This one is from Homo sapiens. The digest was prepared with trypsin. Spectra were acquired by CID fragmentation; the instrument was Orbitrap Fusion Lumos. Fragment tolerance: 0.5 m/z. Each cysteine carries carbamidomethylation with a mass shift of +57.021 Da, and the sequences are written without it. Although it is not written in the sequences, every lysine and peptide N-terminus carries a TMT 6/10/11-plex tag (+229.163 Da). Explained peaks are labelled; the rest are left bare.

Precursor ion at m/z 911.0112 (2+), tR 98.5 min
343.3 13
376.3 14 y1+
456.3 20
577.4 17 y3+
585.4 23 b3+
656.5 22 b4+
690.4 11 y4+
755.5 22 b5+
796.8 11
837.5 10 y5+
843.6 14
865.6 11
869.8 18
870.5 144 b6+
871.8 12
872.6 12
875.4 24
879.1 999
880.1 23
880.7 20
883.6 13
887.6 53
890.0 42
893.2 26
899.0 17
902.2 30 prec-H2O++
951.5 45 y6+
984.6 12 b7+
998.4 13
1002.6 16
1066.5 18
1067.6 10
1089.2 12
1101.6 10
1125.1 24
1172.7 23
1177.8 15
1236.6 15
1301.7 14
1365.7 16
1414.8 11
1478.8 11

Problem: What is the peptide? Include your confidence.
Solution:
1. LIEAVDNM[+15.9949]LSNK [0.99]

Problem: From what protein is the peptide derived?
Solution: EH domain-containing protein 4 (EHD4, Q9H223), residues 381 to 392.